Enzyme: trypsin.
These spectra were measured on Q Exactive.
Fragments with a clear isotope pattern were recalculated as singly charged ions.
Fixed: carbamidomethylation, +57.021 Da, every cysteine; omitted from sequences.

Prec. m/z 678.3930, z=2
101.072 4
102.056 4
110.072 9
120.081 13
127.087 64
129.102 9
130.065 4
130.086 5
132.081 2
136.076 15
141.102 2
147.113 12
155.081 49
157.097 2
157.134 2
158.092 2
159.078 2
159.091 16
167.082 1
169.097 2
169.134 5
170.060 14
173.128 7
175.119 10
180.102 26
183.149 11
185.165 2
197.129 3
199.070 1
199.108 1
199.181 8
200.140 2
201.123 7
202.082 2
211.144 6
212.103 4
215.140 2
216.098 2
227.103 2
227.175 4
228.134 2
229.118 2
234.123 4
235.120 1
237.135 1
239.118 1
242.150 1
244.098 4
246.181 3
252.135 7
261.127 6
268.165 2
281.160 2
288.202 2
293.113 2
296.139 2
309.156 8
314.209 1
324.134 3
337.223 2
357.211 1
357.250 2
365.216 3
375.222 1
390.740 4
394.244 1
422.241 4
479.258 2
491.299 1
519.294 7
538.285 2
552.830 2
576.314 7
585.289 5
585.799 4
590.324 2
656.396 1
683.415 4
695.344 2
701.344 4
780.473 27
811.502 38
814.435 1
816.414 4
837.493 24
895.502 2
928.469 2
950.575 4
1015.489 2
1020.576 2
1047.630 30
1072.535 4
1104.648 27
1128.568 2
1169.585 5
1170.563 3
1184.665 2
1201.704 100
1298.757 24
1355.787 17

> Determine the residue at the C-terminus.
R, that is, arginine.

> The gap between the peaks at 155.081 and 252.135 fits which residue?
Observed 97.054, residue mass 97.053, matched to proline (P).

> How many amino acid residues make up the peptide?
Residues: 15.

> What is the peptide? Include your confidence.
GPPGPLGPPGLAGLR [0.99]

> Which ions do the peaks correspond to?
ion	m/z
y13	1201.704
a2	127.087
b2	155.081
y11	1047.630
y8	780.473
y12	1104.648
y9	837.493
y14	1298.757
parent	1355.787
PL-CO internal	183.149
y1	175.119
b4	309.156
b3	252.135
b7	576.314
b6	519.294
PL internal	211.144
y8++	390.740
b3-H2O	234.123
y10	950.575
y7	683.415
PGPLG internal	422.241
PGPL internal	365.216
GPL internal	268.165
y12++	552.830
y2	288.202
y1-NH3	158.092
a4	281.160
a6	491.299
GLA internal	242.150